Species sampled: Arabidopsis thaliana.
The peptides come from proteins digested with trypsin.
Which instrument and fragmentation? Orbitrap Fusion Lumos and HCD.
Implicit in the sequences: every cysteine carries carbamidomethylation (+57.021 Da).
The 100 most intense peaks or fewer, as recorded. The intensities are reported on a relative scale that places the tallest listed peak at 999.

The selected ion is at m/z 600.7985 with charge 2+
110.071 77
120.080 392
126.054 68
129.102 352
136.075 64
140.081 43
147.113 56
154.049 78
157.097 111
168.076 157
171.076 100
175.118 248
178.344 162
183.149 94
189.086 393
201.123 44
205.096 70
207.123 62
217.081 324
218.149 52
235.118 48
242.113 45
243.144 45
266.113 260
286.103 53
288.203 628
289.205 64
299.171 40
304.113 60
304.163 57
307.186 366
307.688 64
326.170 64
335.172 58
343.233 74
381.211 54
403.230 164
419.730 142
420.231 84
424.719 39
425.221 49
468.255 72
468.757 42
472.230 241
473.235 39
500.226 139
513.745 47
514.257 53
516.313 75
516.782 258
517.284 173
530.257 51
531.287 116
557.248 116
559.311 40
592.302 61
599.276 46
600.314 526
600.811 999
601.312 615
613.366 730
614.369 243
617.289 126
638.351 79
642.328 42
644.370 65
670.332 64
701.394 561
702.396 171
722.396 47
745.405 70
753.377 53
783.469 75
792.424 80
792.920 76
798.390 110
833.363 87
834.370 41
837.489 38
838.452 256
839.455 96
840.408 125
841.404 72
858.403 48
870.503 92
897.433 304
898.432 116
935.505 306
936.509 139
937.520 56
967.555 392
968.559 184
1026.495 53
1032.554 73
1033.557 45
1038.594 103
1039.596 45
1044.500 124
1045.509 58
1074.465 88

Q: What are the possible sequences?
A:
1. GVFGSDGSLYAK | 0.99

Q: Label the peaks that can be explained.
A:
imm F: 120.08
a2: 129.10
imm Y: 136.08
y1: 147.11
b2: 157.10
y2-NH3: 201.12
y2: 218.15
b3: 304.16
y3: 381.21
y10-H2O^2+: 513.75
y6: 638.35
y7: 753.38
y8: 840.41
y8 isotope: 841.40
y9: 897.43
y9 isotope: 898.43
y10-H2O: 1026.50
y10: 1044.50
y10 isotope: 1045.51

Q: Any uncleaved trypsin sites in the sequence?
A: It has none.

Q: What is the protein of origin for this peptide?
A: Alanine--glyoxylate aminotransferase 2 homolog 1, mitochondrial (AGT2, Q940M2), residues 226 to 237 (not unique: other genes encoding it, 2).

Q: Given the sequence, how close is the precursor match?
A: A theoretical m/z of 600.7984 puts the error at +0.2 ppm.